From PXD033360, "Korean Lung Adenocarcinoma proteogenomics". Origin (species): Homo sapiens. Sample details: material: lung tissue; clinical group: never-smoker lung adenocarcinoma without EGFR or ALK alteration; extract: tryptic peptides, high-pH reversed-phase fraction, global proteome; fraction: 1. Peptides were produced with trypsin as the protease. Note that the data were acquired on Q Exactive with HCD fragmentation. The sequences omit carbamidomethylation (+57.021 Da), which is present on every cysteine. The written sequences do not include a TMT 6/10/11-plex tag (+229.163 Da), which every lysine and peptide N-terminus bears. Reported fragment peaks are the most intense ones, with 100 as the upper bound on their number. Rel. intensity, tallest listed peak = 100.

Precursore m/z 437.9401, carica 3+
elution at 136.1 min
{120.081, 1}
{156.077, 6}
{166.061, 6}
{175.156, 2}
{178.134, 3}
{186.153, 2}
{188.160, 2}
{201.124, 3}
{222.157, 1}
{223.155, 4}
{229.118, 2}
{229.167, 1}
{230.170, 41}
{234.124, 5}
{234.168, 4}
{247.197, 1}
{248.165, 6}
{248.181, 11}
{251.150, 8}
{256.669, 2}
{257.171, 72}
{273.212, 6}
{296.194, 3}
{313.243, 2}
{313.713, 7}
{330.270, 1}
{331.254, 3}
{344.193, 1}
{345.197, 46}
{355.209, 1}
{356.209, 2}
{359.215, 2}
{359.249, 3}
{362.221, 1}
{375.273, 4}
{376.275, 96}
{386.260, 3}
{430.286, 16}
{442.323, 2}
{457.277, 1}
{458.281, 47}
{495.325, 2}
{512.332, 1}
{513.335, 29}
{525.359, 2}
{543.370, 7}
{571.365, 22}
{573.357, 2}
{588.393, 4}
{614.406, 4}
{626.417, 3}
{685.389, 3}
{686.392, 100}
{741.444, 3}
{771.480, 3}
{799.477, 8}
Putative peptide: DLLDLHK
Match confidence: high
Modifications: only the fixed ones
Chemical formula: C54[13C]8H104N12[15N]2O16
Monoisotopic mass: 1310.7964 Da
Precursor error: +1.6 ppm
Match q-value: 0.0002
Neutral mass: 1310.798 Da
Residues whose order the peaks leave open: none
Ion assignments: 686.392 b4 | 376.275 y1 | 257.171 y2++ | 458.281 b2 | 345.197 b1 | 230.170 intact tag | 513.335 y2 | 571.365 b3 | 430.286 a2 | 799.477 b5 | 251.150 int(LH) | 313.713 y3++ | 543.370 a3 | 223.155 int(LH-CO) | 626.417 y3 | 359.249 y1-NH3 | 201.124 int(LD-CO) | 741.444 y4 | 771.480 a5 | 495.325 y2-H2O | 229.118 int(LD) | 362.221 y4-H2O++